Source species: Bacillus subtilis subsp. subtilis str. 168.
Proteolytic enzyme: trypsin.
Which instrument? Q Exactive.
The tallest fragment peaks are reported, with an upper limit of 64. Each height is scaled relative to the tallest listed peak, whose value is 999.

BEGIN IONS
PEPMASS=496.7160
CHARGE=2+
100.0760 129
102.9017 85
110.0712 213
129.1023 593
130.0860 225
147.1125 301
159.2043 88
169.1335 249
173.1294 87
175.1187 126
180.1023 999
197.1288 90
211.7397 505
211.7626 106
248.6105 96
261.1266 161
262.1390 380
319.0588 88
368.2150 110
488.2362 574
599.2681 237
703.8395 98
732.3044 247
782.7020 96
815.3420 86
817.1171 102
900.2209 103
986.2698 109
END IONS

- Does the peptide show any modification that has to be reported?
  Yes, modified as follows: oxidation on M2.

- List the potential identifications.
  1. LM(+15.99)DEPEDK - almost certain

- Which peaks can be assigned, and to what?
  129.1023  y1-H2O
488.2362  y4
262.1390  y2
147.1125  y1
732.3044  y6
599.2681  y5-H2O
130.0860  y1-NH3
261.1266  b2
197.1288  b2-CH4SO
815.3420  y7-CH4SO